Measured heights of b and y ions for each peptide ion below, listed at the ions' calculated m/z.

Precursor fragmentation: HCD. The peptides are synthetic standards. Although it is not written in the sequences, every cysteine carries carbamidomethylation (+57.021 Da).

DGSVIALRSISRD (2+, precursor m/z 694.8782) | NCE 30
260.088 50 <b3>,
359.156 50 <b4>,
377.178 10 <y3>,
459.262 10 <y8^2>,
472.240 20 <b5>,
490.262 10 <y4>,
577.294 30 <y5>,
608.854 10 <y11^2>,
628.359 180 <b12^2>,
637.365 999 <y12^2>,
812.462 20 <b8>,
917.516 10 <y8>,
1012.579 10 <b10>

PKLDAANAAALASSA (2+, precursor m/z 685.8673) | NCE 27
177.087 799 <y2>,
226.155 200 <b2>,
264.119 659 <y3>,
335.156 330 <y4>,
426.732 210 <b9^2>,
448.240 210 <y5>,
462.251 539 <b10^2>,
518.793 639 <b11^2>,
525.303 110 <b5>,
554.311 420 <b12^2>,
596.340 240 <b6>,
597.828 270 <b13^2>,
641.344 290 <b14^2>,
710.383 130 <b7>,
781.420 240 <b8>,
852.457 400 <b9>,
923.495 999 <b10>,
1036.579 729 <b11>,
1107.616 589 <b12>,
1194.648 230 <b13>

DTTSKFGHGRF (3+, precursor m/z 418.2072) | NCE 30
166.086 200 <y1>,
217.082 240 <b2>,
258.638 220 <y4^2>,
287.148 90 <y5^2>,
322.187 20 <y2>,
360.682 180 <y6^2>,
379.209 420 <y3>,
424.730 460 <y7^2>,
468.246 799 <y8^2>,
516.268 210 <y4>,
518.770 999 <y9^2>,
569.294 150 <y10^2>,
573.289 669 <y5>,
720.358 859 <y6>,
848.453 90 <y7>,
935.485 30 <y8>

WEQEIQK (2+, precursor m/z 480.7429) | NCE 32
147.113 509 <y1>,
275.171 528 <y2>,
316.129 358 <b2>,
388.255 452 <y3>,
444.188 113 <b3>,
517.298 358 <y4>,
573.230 75 <b4>,
645.357 679 <y5>,
686.314 57 <b5>,
774.399 999 <y6>

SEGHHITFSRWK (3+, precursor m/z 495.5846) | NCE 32
147.113 61 <y1>,
217.082 398 <b2>,
274.103 31 <b3>,
274.614 71 <b5^2>,
288.666 10 <y4^2>,
331.156 82 <b6^2>,
333.192 61 <y2>,
362.200 92 <y5^2>,
381.680 112 <b7^2>,
411.162 133 <b4>,
412.724 143 <y6^2>,
469.266 82 <y7^2>,
489.293 51 <y3>,
537.796 591 <y8^2>,
548.221 500 <b5>,
576.325 408 <y4>,
576.781 51 <b10^2>,
606.325 173 <y9^2>,
634.836 785 <y10^2>,
661.305 102 <b6>,
669.821 41 <b11^2>,
699.357 204 <y11^2>,
723.394 683 <y5>,
762.353 31 <b7>,
824.441 999 <y6>,
937.525 387 <y7>,
1074.584 245 <y8>

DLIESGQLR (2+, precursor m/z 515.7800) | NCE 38
175.119 190 <y1>,
229.118 340 <b2>,
288.203 40 <y2>,
342.202 30 <b3>,
416.262 20 <y3>,
473.283 120 <y4>,
560.315 619 <y5>,
689.358 999 <y6>,
802.442 450 <y7>

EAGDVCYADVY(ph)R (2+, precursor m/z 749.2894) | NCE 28
175.119 180 <y1>,
201.087 50 <b2>,
373.135 190 <b4>,
418.149 180 <y2>,
472.204 180 <b5>,
513.691 70 <y7^2>,
517.217 290 <y3>,
632.234 470 <b6>,
703.281 919 <y5>,
866.335 839 <b8>,
1026.375 999 <y7>,
1125.443 90 <y8>,
1240.470 80 <y9>,
1297.492 250 <y10>

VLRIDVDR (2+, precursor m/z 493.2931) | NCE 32
175.119 999 <y1>,
213.160 90 <b2>,
290.146 30 <y2>,
369.261 130 <b3>,
387.217 60 <y6^2>,
389.214 529 <y3>,
443.759 60 <y7^2>,
482.345 20 <b4>,
504.241 130 <y4>,
597.372 619 <b5>,
617.325 260 <y5>,
696.440 90 <b6>,
811.467 679 <b7>

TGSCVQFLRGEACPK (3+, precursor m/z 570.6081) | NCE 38
147.113 220 <y1>,
159.076 470 <b2>,
238.120 30 <y4^2>,
244.166 999 <y2>,
246.108 70 <b3>,
404.196 120 <y3>,
406.139 10 <b4>,
409.203 60 <y7^2>,
465.745 70 <y8^2>,
475.233 90 <y4>,
539.279 230 <y9^2>,
603.308 460 <y10^2>,
652.843 360 <y11^2>,
661.297 90 <y6>,
732.858 180 <y12^2>,
776.374 130 <y13^2>,
804.885 120 <y14^2>,
817.398 50 <y7>,
930.483 50 <y8>,
1049.520 20 <b9>,
1077.551 150 <y9>,
1106.541 20 <b10>,
1205.609 110 <y10>,
1304.678 30 <y11>

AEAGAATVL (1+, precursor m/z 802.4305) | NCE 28
201.087 48 <b2>,
231.170 48 <y2>,
272.124 95 <b3>,
329.146 71 <b4>,
332.218 48 <y3>,
400.183 404 <b5>,
403.255 95 <y4>,
471.220 738 <b6>,
531.314 48 <y6>,
572.267 856 <b7>,
602.351 166 <y7>,
671.336 999 <b8>

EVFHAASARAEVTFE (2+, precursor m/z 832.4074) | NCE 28
148.060 107 <y1>,
229.118 196 <b2>,
295.129 357 <y2>,
396.177 125 <y3>,
485.249 178 <b9^2>,
495.245 178 <y4>,
513.246 428 <b4>,
520.767 36 <b10^2>,
576.288 125 <y11^2>,
584.283 339 <b5>,
585.289 392 <b11^2>,
634.823 339 <b12^2>,
644.818 749 <y12^2>,
655.320 161 <b6>,
685.347 518 <b13^2>,
718.352 303 <y13^2>,
742.352 54 <b7>,
758.881 250 <b14^2>,
767.886 107 <y14^2>,
851.426 71 <y7>,
922.463 161 <y8>,
1009.495 357 <y9>,
1040.527 54 <b10>,
1080.532 731 <y10>,
1151.569 999 <y11>,
1169.570 125 <b11>,
1268.638 161 <b12>,
1288.628 214 <y12>,
1369.686 71 <b13>,
1435.696 54 <y13>

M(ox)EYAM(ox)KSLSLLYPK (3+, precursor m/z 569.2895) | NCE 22
244.166 285 <y2>,
277.085 285 <b2>,
407.229 143 <y3>,
437.178 143 <b7^2>,
493.720 143 <b8^2>,
520.313 285 <y4>,
633.397 143 <y5>,
633.860 428 <y11^2>,
715.392 999 <y12^2>,
720.429 856 <y6>,
779.913 143 <y13^2>

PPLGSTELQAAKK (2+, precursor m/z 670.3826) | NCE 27
147.113 150 <y1>,
195.113 30 <b2>,
275.208 210 <y2>,
308.197 50 <b3>,
346.245 40 <y3>,
417.282 30 <y4>,
452.250 30 <b5>,
573.330 80 <y11^2>,
621.856 999 <y12^2>,
658.425 90 <y6>,
682.341 90 <b7>,
795.425 50 <b8>,
888.515 50 <y8>,
923.483 120 <b9>,
994.520 120 <b10>,
1032.568 170 <y10>,
1065.557 420 <b11>,
1145.652 140 <y11>,
1193.652 140 <b12>,
1242.705 100 <y12>

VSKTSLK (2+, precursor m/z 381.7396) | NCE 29
147.113 320 <y1>,
187.108 100 <b2>,
260.197 70 <y2>,
288.689 50 <y5^2>,
332.205 340 <y6^2>,
347.229 120 <y3>,
416.250 20 <b4>,
448.277 300 <y4>,
576.372 300 <y5>,
616.366 20 <b6>,
663.404 999 <y6>